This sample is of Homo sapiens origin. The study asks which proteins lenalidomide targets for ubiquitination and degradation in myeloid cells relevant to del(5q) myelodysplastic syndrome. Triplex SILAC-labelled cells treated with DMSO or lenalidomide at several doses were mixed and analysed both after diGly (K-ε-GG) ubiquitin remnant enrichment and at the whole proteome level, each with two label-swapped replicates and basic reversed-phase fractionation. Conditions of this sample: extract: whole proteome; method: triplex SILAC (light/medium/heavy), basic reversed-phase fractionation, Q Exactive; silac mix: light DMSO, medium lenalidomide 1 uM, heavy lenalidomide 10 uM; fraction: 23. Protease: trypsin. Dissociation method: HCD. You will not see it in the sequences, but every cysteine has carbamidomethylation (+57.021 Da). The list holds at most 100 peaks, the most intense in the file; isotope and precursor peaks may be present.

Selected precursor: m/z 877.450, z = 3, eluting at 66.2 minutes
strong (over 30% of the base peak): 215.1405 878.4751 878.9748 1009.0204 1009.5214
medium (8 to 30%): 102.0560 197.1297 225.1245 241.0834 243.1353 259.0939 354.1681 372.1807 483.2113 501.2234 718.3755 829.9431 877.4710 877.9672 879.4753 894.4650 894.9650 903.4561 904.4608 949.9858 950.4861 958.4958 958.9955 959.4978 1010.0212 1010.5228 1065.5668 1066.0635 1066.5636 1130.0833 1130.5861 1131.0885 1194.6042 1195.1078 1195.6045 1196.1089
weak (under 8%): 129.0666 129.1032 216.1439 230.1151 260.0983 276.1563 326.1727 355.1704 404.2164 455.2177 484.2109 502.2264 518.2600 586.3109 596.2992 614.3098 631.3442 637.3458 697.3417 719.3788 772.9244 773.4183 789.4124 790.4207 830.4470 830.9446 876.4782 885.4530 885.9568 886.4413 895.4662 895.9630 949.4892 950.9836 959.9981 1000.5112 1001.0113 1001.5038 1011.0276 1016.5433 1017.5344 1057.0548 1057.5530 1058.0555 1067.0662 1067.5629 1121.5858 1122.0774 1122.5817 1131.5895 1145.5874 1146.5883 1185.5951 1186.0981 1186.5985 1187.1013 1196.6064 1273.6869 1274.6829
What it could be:
1) EIEELTQENGTLKEINASLNQEK (99%)
Modified residues: none | Molecular formula: C110H184N30O44 | Cleavages seen: 18 of 22 | Taxon: Homo sapiens | Order not shown by the fragments: E1-I2, G10-L12, E22-K23
Matched peaks: a1 (102.0560) | y1-H2O (129.1032) | a2 (215.1405) | a2 isotope (216.1439) | b2-H2O (225.1245) | int. TQ (230.1151) | int. EE-H2O (241.0834) | b2 (243.1353) | int. EE (259.0939) | int. EE isotope (260.0983) | y2 (276.1563) | b3-H2O (354.1681) | b3-H2O isotope (355.1704) | b3 (372.1807) | y3 (404.2164) | b4-H2O (483.2113) | b4-H2O isotope (484.2109) | b4 (501.2234) | b4 isotope (502.2264) | y4 (518.2600) | a5 (586.3109) | b5-H2O (596.2992) | b5 (614.3098) | y5 (631.3442) | y11++ (637.3458) | b6-H2O (697.3417) | y6 (718.3755) | y6 isotope (719.3788) | y14++ (772.9244) | y7 (789.4124) | y7 isotope (790.4207) | y15++ (829.9431) | y15++ isotope (830.4470) | y15++ 2nd isotope (830.9446) | y8-H2O (885.4530) | y16++ (894.4650) | y16++ isotope (894.9650) | y16++ 2nd isotope (895.4662) | y16++ 3rd isotope (895.9630) | y8 (903.4561) | y8 isotope (904.4608) | y17-H2O++ (949.4892) | y17-NH3++ (949.9858) | y17-NH3++ isotope (950.4861) | y17-NH3++ 2nd isotope (950.9836) | y17++ (958.4958) | y17++ isotope (958.9955) | y17++ 2nd isotope (959.4978) | y17++ 3rd isotope (959.9981) | y18++ (1009.0204) | y18++ isotope (1009.5214) | y18++ 2nd isotope (1010.0212) | y18++ 3rd isotope (1010.5228) | y9 (1016.5433) | y19++ (1065.5668) | y19++ isotope (1066.0635) | y19++ 2nd isotope (1066.5636) | y19++ 3rd isotope (1067.0662) | y20++ (1130.0833) | y20++ isotope (1130.5861) | y20++ 2nd isotope (1131.0885) | y20++ 3rd isotope (1131.5895) | y10 (1145.5874) | y10 isotope (1146.5883) | y21-H2O++ (1185.5951) | y21-H2O++ isotope (1186.0981) | y21-H2O++ 2nd isotope (1186.5985) | y21-H2O++ 3rd isotope (1187.1013) | y21++ (1194.6042) | y21++ isotope (1195.1078) | y21++ 2nd isotope (1195.6045) | y21++ 3rd isotope (1196.1089) | y11 (1273.6869) | y11 isotope (1274.6829)